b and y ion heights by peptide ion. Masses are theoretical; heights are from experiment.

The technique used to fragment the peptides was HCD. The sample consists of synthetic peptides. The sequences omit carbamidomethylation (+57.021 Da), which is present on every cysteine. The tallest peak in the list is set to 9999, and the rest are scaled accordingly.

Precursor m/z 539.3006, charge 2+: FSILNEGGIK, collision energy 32
#1 730.409 9999 [y7]
#2 617.325 6401 [y6]
#3 843.493 5400 [y8]
#4 930.525 4399 [y9]
#5 235.108 3501 [b2]
#6 374.240 1899 [y4]
#7 503.282 1300 [y5]
#8 348.192 600 [b3]
#9 147.113 500 [y1]
#10 317.218 500 [y3]
#11 422.250 300 [y8^2+]
#12 260.197 200 [y2]
#13 365.708 200 [y7^2+]

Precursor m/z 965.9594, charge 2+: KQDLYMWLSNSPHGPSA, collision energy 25
#1 966.464 9999 [y10]
#2 853.380 500 [y9]
#3 565.273 400 [y6]
#4 800.882 400 [b13^2+]
#5 1152.543 400 [y11]
#6 648.335 300 [b5]
#7 779.376 300 [b6]
#8 1078.539 300 [b8]
#9 372.188 200 [b3]
#10 485.272 200 [b4]
#11 652.305 200 [y7]
#12 829.393 200 [b14^2+]
#13 921.436 200 [b16^2+]
#14 1283.584 200 [y12]
#15 274.140 100 [y3]
#16 331.161 100 [y4]
#17 468.220 100 [y5]
#18 766.348 100 [y8]
#19 1446.647 100 [y13]

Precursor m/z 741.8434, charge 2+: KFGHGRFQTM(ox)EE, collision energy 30
#1 668.317 9999 [b11^2+]
#2 604.262 8886 [y10^2+]
#3 677.796 8886 [y11^2+]
#4 603.795 6664 [b10^2+]
#5 1207.516 5556 [y10]
#6 470.251 4443 [b4]
#7 1013.436 4443 [y8]
#8 276.171 3332 [b2]
#9 575.751 3332 [y9^2+]
#10 958.501 3332 [b8]
#11 424.138 2221 [y3]
#12 525.186 2221 [y4]
#13 530.278 2221 [b9^2+]
#14 1354.584 2221 [y11]
#15 333.192 1111 [b3]
#16 683.374 1111 [b6]
#17 1150.495 1111 [y9]

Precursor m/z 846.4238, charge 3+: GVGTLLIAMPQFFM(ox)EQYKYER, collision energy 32
#1 841.388 9999 [y12^2+]
#2 906.908 2400 [y13^2+]
#3 175.119 1600 [y1]
#4 1681.768 1600 [y12]
#5 942.426 1200 [y14^2+]
#6 157.097 1100 [b2]
#7 467.225 1100 [y3]
#8 886.442 1000 [y6]
#9 998.968 1000 [y15^2+]
#10 1015.484 1000 [y7]
#11 1309.588 900 [y9]
#12 1456.657 900 [y10]
#13 315.166 800 [b4]
#14 728.832 800 [y10^2+]
#15 758.383 800 [y5]
#16 1162.520 800 [y8]
#17 428.250 700 [b5]
#18 595.320 700 [y4]
#19 792.861 500 [y11^2+]
#20 1055.510 500 [y16^2+]
#21 214.119 400 [b3]
#22 304.162 400 [y2]
#23 541.334 400 [b6]
#24 655.298 300 [y9^2+]
#25 1584.715 200 [y11]
#26 581.763 100 [y8^2+]